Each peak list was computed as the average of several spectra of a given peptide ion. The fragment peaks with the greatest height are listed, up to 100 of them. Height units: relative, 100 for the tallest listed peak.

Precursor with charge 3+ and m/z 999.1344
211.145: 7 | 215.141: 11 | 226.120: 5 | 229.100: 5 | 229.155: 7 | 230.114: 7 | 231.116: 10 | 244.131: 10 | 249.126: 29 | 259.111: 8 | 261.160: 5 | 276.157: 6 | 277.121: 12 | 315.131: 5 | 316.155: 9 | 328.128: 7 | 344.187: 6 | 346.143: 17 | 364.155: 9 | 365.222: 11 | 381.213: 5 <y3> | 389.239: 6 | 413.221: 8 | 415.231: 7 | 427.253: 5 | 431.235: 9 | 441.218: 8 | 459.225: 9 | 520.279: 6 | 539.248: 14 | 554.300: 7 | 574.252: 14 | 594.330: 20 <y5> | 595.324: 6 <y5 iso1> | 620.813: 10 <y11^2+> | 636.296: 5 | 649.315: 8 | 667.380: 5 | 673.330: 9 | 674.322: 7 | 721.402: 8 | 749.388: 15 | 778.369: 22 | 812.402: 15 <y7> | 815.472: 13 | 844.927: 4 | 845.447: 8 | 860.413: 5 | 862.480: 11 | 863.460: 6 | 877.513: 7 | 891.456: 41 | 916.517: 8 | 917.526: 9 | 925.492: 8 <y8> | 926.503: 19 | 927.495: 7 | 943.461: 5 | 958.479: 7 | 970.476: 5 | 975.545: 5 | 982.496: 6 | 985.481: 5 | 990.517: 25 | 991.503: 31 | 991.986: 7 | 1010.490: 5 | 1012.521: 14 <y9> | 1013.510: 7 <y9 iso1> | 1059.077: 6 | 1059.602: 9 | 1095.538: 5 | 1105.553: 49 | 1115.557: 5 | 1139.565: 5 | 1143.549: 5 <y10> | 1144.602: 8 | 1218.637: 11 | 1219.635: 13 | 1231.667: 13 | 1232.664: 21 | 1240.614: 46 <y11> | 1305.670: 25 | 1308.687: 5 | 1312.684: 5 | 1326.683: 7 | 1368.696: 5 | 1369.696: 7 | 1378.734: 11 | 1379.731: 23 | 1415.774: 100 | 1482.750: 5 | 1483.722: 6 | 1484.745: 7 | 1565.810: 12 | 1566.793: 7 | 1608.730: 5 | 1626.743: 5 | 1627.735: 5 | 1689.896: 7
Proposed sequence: QSTWYM(+15.99)GLGTDIDTGLPMSLSMNVYAK
Reliability: medium, 80%
Other contenders: QSTW(+15.99)YMGLGTDIDTGLPMSLSMNVYAK (very low, 5%)
Protein match: Nucleoside-specific channel-forming protein Tsx (tsx, P0A927) | Residues: 142-168 | Taxon: Escherichia coli

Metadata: The sample comes from Escherichia coli. Which fragmentation method? HCD.